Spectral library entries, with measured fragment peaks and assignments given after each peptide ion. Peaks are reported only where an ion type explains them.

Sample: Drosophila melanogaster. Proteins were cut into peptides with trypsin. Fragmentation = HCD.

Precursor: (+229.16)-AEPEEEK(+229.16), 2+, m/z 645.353
<pre>
'102.056': 2 = imm E;
'230.170': 100 = whole tag;
'273.212': 30 = a1;
'301.207': 29 = b1;
'338.135': 3 = internal EPE-H2O;
'356.145': 4 = internal EPE;
'376.275': 22 = y1;
'402.255': 28 = a2;
'430.250': 32 = b2;
'485.186': 3 = internal EPEE;
'505.319': 8 = y2;
'628.350': 3 = a4;
'634.361': 9 = y3;
'656.343': 4 = b4;
'763.403': 3 = y4;
'785.388': 4 = b5;
'860.457': 17 = y5
</pre>
Certainty: very strong

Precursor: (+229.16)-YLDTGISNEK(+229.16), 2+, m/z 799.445
<pre>
'136.076': 8 = imm Y;
'230.170': 100 = whole tag;
'365.239': 13 = a1;
'376.276': 19 = y1;
'393.234': 27 = b1;
'478.324': 4 = a2;
'505.318': 7 = y2;
'506.319': 10 = b2;
'619.363': 5 = y3;
'621.346': 33 = b3;
'706.395': 18 = y4;
'722.393': 6 = b4;
'779.415': 15 = b5;
'790.444': 4 = parent-H2O^2+;
'864.506': 7 = a6;
'876.499': 8 = y6;
'892.500': 8 = b6;
'977.544': 18 = y7;
'979.531': 4 = b7;
'1092.577': 9 = y8;
'1205.659': 9 = y9;
'1222.622': 4 = b9
</pre>
Certainty: very strong

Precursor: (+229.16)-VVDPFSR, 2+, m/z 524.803
<pre>
'112.087': 7 = imm R-NH3;
'120.081': 30 = imm F;
'158.093': 8 = y1-NH3;
'175.119': 35 = y1;
'230.170': 33 = whole tag;
'245.127': 9 = y2-NH3;
'262.152': 3 = y2;
'301.244': 14 = a1;
'329.239': 17 = b1;
'332.161': 4 = internal PFS;
'392.193': 3 = y3-NH3;
'428.308': 11 = b2;
'488.262': 6 = y4-H2O;
'489.246': 11 = y4-NH3;
'506.273': 100 = y4;
'543.336': 58 = b3;
'640.388': 4 = b4
</pre>
Certainty: very strong

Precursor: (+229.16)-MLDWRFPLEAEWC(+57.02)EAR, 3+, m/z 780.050
<pre>
'112.087': 18 = imm R-NH3;
'120.081': 59 = imm F;
'133.043': 11 = imm C(cam);
'158.093': 18 = y1-NH3;
'159.092': 67 = imm W;
'175.119': 54 = y1;
'183.150': 12 = internal PL-CO;
'211.145': 8 = internal PL;
'229.130': 7 = y2-NH3;
'230.170': 50 = whole tag;
'246.157': 44 = y2;
'290.081': 6 = internal C(+57.02)E;
'333.216': 11 = a1;
'340.187': 6 = internal PLE;
'343.188': 10 = internal WR;
'361.212': 21 = b1;
'411.224': 5 = internal PLEA;
'466.257': 9 = b5^2+;
'474.297': 11 = b2;
'518.205': 5 = y4-NH3;
'535.231': 6 = y4;
'589.324': 100 = b3;
'721.310': 18 = y5;
'775.404': 6 = b4;
'809.421': 17 = b11^2+;
'809.922': 23 = b11^2+ iso1;
'850.352': 7 = y6;
'875.414': 31 = y13^2+;
'914.479': 16 = b5-NH3;
'921.391': 20 = y7;
'1050.432': 14 = y8;
'1061.548': 8 = b6-NH3;
'1163.516': 10 = y9;
'1260.572': 31 = y10;
'1407.643': 16 = y11
</pre>
Certainty: very strong

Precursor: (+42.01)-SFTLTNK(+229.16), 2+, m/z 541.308
<pre>
'120.081': 100 = imm F;
'187.144': 11 = internal TL-CO;
'197.128': 2 = internal TL-H2O;
'215.139': 3 = internal TL;
'230.170': 35 = whole tag;
'249.123': 3 = a2;
'259.108': 18 = b2-H2O;
'277.118': 6 = b2;
'316.186': 1 = internal TLT;
'350.171': 1 = a3;
'360.155': 19 = b3-H2O;
'376.275': 17 = y1;
'378.166': 3 = b3;
'473.292': 4 = y2-NH3;
'490.318': 16 = y2;
'573.357': 1 = y3-H2O;
'574.340': 1 = y3-NH3;
'591.366': 21 = y3;
'704.450': 4 = y4
</pre>
Certainty: very strong

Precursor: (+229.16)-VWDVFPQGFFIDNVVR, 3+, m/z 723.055
<pre>
'120.081': 98 = imm F;
'158.093': 3 = y1-NH3;
'159.092': 22 = imm W;
'175.119': 21 = y1;
'198.124': 7 = internal PQ-CO;
'214.119': 6 = internal NV;
'226.119': 21 = internal PQ;
'230.171': 25 = whole tag;
'257.161': 5 = y2-NH3;
'274.188': 5 = y2;
'283.141': 18 = internal PQG;
'301.244': 4 = a1;
'329.239': 19 = b1;
'343.162': 4 = internal IDN;
'352.167': 4 = internal GFF;
'470.274': 3 = y4-NH3;
'487.299': 19 = y4;
'515.319': 4 = b2;
'602.328': 11 = y5;
'630.346': 100 = b3;
'701.420': 6 = a4;
'715.412': 11 = y6;
'729.415': 42 = b4;
'848.487': 7 = a5;
'862.479': 20 = y7;
'876.483': 21 = b5;
'1009.549': 6 = y8;
'1066.571': 30 = y9;
'1177.602': 4 = y10-NH3;
'1194.629': 5 = y10;
'1291.682': 12 = y11
</pre>
Certainty: very strong